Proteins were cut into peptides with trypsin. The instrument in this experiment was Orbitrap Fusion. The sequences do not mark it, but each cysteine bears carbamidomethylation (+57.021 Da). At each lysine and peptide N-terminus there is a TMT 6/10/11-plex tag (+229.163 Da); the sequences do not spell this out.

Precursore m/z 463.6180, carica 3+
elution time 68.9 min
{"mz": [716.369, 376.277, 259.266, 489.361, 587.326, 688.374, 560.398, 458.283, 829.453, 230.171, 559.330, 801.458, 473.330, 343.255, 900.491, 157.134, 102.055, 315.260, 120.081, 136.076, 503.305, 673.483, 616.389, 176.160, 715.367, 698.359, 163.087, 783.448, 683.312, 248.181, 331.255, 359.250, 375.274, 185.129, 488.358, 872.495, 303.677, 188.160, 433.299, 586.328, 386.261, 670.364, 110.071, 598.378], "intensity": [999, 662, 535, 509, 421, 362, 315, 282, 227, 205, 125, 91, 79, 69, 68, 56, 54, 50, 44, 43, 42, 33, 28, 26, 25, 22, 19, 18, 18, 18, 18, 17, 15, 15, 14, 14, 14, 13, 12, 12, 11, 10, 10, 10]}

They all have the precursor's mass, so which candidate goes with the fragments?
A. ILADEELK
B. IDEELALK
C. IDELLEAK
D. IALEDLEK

Option B: IDEELALK. Matches (b and y ions) = 4 for A, 10 for B, 4 for C and 2 for D.

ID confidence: very strong, 99%
Labelled peaks: [(376.277, "y1"), (489.361, "y2"), (560.398, "y3"), (673.483, "y4"), (343.255, "b1"), (458.283, "b2"), (587.326, "b3"), (716.369, "b4"), (829.453, "b5"), (900.491, "b6"), (359.250, "y1-NH3"), (698.359, "b4-H2O"), (315.260, "a1"), (559.330, "a3"), (688.374, "a4"), (801.458, "a5"), (872.495, "a6"), (157.134, "internal LA-CO"), (185.129, "internal LA"), (102.055, "immonium E"), (230.171, "tag ion")]